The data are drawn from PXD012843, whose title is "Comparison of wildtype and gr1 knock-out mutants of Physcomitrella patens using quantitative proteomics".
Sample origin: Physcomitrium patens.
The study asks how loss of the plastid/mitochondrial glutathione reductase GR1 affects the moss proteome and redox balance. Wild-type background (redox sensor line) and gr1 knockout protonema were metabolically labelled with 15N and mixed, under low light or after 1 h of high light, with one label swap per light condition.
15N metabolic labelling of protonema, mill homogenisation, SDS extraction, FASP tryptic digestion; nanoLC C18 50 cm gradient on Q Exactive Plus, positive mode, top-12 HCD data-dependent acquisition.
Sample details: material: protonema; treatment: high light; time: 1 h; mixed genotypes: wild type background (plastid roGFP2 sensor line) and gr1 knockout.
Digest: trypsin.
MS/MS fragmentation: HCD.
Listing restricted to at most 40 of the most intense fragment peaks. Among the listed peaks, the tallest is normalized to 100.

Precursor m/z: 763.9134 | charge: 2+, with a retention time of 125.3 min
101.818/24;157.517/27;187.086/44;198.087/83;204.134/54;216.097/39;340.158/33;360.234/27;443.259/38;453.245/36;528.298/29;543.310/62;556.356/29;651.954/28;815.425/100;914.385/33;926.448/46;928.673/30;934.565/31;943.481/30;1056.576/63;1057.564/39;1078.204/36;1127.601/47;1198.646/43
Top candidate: GSALAALQGTNPELGK (prob. 0.99)
Precursor neutral mass: 1525.812 Da; Order not fixed by the main ion series: G1-A3, G9-N11, P12-L14, G15-K16
Assigned peaks: b3-H2O at 198.087, y2 at 204.134, b3 at 216.097, b6-H2O at 453.245, y5 at 543.310, y8 at 815.425, y9-NH3 at 926.448, y9 at 943.481, y10 at 1056.576, y11 at 1127.601, y12 at 1198.646